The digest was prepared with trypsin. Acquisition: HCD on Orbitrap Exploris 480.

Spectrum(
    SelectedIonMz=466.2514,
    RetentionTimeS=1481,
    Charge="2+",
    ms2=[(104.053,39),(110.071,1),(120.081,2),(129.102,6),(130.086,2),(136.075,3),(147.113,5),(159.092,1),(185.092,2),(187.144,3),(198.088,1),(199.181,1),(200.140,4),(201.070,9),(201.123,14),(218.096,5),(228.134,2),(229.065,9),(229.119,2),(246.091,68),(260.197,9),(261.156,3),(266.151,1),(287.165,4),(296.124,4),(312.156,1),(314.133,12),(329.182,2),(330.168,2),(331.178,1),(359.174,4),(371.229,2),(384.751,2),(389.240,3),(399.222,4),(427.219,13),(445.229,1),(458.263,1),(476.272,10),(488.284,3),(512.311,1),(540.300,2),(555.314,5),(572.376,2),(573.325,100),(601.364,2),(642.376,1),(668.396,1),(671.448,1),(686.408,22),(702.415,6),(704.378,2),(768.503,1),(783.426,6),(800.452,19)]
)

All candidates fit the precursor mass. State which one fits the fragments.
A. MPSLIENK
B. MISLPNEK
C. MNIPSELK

Answer: C
Matching the b and y ions to the spectrum gives 3 for A, 2 for B and 10 for C.

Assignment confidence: very strong, 99%
Assigned peaks: 104.05 (M immonium), 129.10 (y1-H2O+), 130.09 (y1-NH3+), 147.11 (y1+), 185.09 (internal PS), 200.14 (internal NI-CO), 218.10 (a2+), 228.13 (internal NI), 229.07 (b2-NH3+), 246.09 (b2+), 260.20 (y2+), 287.17 (y5++), 296.12 (internal PSE-H2O), 314.13 (internal PSE), 331.18 (a3+), 359.17 (b3+), 371.23 (y3-H2O+), 389.24 (y3+), 427.22 (internal IPSE), 458.26 (y4-H2O+), 476.27 (y4+), 555.31 (y5-H2O+), 573.33 (y5+), 668.40 (y6-H2O+), 686.41 (y6+), 783.43 (y7-NH3+), 800.45 (y7+)
Probably co-isolated: DLTININK (2+), giving 229.12 (b2+), 261.16 (y2+), 330.17 (b3+), 488.28 (y4+), 601.36 (y5+), 702.42 (y6+)